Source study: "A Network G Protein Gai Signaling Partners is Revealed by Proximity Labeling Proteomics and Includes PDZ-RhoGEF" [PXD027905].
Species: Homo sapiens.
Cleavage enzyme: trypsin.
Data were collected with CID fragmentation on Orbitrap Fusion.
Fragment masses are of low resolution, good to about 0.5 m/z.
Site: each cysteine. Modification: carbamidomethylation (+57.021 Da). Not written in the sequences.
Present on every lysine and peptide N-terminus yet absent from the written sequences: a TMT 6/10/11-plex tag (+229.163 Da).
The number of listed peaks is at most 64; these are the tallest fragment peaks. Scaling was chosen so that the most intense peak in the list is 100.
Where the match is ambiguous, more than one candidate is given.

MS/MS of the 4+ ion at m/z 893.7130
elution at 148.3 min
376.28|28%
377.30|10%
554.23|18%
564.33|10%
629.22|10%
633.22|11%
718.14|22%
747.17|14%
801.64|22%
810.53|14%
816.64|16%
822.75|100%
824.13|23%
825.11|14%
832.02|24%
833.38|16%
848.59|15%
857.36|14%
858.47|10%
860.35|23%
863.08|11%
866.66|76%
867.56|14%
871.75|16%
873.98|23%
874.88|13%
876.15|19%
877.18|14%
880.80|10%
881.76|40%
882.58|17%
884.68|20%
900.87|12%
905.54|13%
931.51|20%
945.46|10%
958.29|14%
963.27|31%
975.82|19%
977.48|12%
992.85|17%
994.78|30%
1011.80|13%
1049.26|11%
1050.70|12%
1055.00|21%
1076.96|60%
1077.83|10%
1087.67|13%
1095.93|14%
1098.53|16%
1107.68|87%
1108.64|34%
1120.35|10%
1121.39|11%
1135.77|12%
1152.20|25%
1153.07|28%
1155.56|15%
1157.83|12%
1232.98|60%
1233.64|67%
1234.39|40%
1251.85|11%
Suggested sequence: VFLYELLPESPFFLECNSFTSPDPHK
ID confidence: 90%
Calculated monoisotopic mass: 3570.8151 Da | Matched intensity: 33% | Species: Homo sapiens
Fragment matches:
376.28|28% y1
377.30|10% unassigned
554.23|18% unassigned
564.33|10% unassigned
629.22|10% unassigned
633.22|11% unassigned
718.14|22% unassigned
747.17|14% unassigned
801.64|22% unassigned
810.53|14% unassigned
816.64|16% unassigned
822.75|100% y5
824.13|23% unassigned
825.11|14% unassigned
832.02|24% unassigned
833.38|16% unassigned
848.59|15% unassigned
857.36|14% unassigned
858.47|10% unassigned
860.35|23% unassigned
863.08|11% unassigned
866.66|76% unassigned
867.56|14% unassigned
871.75|16% unassigned
873.98|23% unassigned
874.88|13% unassigned
876.15|19% unassigned
877.18|14% unassigned
880.80|10% unassigned
881.76|40% b5
882.58|17% b5 13C
884.68|20% unassigned
900.87|12% unassigned
905.54|13% unassigned
931.51|20% unassigned
945.46|10% unassigned
958.29|14% unassigned
963.27|31% b14^2
975.82|19% unassigned
977.48|12% unassigned
992.85|17% unassigned
994.78|30% b6
1011.80|13% unassigned
1049.26|11% unassigned
1050.70|12% unassigned
1055.00|21% unassigned
1076.96|60% y16^2
1077.83|10% unassigned
1087.67|13% unassigned
1095.93|14% unassigned
1098.53|16% unassigned
1107.68|87% b16^2 or b7
1108.64|34% unassigned
1120.35|10% y17^2
1121.39|11% unassigned
1135.77|12% unassigned
1152.20|25% unassigned
1153.07|28% unassigned
1155.56|15% unassigned
1157.83|12% y8
1232.98|60% y19^2
1233.64|67% unassigned
1234.39|40% unassigned
1251.85|11% unassigned